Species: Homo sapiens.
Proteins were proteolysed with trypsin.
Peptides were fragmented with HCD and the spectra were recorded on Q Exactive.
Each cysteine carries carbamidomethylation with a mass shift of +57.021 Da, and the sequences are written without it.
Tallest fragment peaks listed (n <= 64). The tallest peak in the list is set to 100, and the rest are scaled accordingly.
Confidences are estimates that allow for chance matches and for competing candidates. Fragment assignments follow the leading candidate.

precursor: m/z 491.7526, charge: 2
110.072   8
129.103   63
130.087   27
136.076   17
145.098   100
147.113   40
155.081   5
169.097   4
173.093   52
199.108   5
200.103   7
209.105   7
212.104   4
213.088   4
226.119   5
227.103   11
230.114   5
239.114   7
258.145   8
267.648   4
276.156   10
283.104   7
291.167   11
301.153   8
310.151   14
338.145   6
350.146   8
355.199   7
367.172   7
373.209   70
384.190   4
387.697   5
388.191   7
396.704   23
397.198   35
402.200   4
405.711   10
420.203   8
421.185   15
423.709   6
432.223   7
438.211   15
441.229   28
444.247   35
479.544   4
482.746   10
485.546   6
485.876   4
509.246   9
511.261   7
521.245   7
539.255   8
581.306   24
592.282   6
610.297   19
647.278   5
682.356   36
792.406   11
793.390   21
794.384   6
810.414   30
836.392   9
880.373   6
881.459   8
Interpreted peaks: 147.113 (y1), 276.156 (y2), 373.209 (y3), 444.247 (y4), 581.306 (y5), 682.356 (y6), 810.414 (y7), 405.711 (y7 2+), 441.229 (y8 2+), 173.093 (b2), 301.153 (b3), 402.200 (b4), 539.255 (b5), 610.297 (b6), 836.392 (b8), 129.103 (y1-H2O), 130.087 (y1-NH3), 258.145 (y2-H2O), 355.199 (y3-H2O), 792.406 (y7-H2O), 793.390 (y7-NH3), 396.704 (y7-H2O 2+), 397.198 (y7-NH3 2+), 432.223 (y8-H2O 2+), 155.081 (b2-H2O), 384.190 (b4-H2O), 521.245 (b5-H2O), 592.282 (b6-H2O), 145.098 (a2), 511.261 (a5), 482.746 (p-H2O 2+), 169.097 (internal-AP), 199.108 (internal-PE-CO), 200.103 (internal-AQ), 209.105 (internal-HA), 212.104 (internal-QT-H2O), 227.103 (internal-PE), 230.114 (internal-QT), 239.114 (internal-TH), 310.151 (internal-THA), 367.172 (internal-QTH), 438.211 (internal-AQTH), 110.072 (imm(H))
Top candidate: TAQTHAPEK (prob. 0.99)
PTMs: none | Molecular formula: C41H67N13O15 | Monoisotopic mass: 981.4880 Da | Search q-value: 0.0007 | Measured neutral mass: 981.491 Da | Peptide ends: one end was not made by the enzyme